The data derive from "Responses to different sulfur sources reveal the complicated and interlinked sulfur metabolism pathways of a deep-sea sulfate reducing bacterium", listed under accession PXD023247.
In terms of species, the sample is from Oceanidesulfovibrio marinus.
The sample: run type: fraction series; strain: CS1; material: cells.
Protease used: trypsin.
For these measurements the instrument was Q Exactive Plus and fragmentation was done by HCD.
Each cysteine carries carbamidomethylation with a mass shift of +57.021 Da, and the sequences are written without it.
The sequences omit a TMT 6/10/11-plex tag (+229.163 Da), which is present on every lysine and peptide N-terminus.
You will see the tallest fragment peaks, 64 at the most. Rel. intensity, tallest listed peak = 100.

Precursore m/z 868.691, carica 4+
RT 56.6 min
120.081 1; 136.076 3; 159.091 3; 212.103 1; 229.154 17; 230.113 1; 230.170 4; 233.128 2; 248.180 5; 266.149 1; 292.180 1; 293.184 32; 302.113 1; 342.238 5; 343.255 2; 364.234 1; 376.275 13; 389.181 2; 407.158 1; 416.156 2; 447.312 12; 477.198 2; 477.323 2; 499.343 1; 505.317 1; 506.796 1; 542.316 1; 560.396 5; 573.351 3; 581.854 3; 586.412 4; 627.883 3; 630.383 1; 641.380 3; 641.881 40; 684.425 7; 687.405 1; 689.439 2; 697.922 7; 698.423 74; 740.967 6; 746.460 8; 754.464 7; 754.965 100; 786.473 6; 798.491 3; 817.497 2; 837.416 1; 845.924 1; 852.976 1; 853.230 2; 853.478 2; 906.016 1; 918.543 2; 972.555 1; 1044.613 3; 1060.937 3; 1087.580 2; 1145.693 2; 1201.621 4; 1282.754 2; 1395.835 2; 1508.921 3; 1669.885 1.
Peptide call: LGVMGVWDNPYQTMNPSYEAATAGELAK - almost certain
Calculated mass: 3470.7256 Da
Share of listed intensity explained: 17%
From protein: Isoleucine--tRNA ligase (ileS, A0A6P1ZMJ1)
Protein's organism: Oceanidesulfovibrio marinus
Residues whose order the peaks leave open: G2-V3, P10-A21
Peaks accounted for: y1 (376.275), y2 (447.312), y3 (560.396), y4 (689.439), y5 (746.460), y6 (817.497), y7 (918.543), b1 (343.255), b3 (499.343), b4 (630.383), b5 (687.405), b6 (786.473), b7 (972.555), b8 (1087.580), b9 (1201.621), Imm-Y (136.076), Imm-W (159.091), whole tag (230.170)